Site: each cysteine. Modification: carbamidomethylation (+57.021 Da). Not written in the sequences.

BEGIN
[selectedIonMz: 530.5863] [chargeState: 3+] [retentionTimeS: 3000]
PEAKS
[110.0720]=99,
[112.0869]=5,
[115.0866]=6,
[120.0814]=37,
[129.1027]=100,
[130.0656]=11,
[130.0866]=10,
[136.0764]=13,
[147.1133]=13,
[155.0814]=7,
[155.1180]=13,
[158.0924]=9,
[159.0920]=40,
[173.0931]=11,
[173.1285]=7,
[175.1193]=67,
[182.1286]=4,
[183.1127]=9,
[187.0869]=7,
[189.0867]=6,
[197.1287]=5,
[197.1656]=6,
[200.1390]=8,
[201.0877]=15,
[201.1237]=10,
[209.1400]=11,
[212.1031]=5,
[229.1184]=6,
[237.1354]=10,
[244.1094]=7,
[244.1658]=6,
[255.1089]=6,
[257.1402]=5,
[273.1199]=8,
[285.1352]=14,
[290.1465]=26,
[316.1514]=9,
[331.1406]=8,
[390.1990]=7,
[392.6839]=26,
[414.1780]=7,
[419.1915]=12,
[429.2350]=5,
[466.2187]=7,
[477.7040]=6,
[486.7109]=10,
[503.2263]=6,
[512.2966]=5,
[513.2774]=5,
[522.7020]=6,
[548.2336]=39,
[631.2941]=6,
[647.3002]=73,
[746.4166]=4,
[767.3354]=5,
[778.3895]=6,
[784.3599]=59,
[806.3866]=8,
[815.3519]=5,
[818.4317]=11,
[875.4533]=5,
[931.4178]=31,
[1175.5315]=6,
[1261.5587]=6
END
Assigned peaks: 110.07 -> immonium H, 647.30 -> y5, 175.12 -> y1, 784.36 -> y6, 159.09 -> immonium W, 548.23 -> y4, 120.08 -> immonium F, 931.42 -> y7, 290.15 -> y2, 392.68 -> y6++, 201.09 -> internal AE, 285.14 -> internal FH, 419.19 -> y3, 209.14 -> internal HV-CO, 173.09 -> internal AE-CO, 201.12 -> internal VE-CO, 237.14 -> internal HV, 158.09 -> y1-NH3, 183.11 -> b2-NH3, 331.14 -> internal SGW, 806.39 -> b7, 273.12 -> y2-NH3, 200.14 -> b2, 466.22 -> y7++, 244.11 -> internal GW, 631.29 -> y10++, 229.12 -> internal VE, 778.39 -> a7, 1261.56 -> y10, 112.09 -> immonium R-NH3, 257.14 -> internal FH-CO, 767.34 -> y6-NH3, 182.13 -> b2-H2O
Candidate: KAESGWFHVEEDR
Probability correct: 0.99
Molecular formula: C70H100N20O23
Calculated monoisotopic mass: 1588.7270 Da
Share of listed intensity explained: 68%
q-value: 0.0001

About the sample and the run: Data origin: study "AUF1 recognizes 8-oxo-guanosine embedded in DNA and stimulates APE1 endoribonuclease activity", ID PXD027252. The origin of the sample is Homo sapiens. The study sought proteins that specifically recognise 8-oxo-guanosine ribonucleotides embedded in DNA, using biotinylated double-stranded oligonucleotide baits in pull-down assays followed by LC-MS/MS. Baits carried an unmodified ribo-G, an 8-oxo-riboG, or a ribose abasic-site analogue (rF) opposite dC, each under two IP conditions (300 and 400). Experimental condition: treatment: bait: dsDNA with 8-oxo-riboG. Proteins were subjected to digestion with trypsin. The instrument in this experiment was Q Exactive; ions were fragmented by HCD.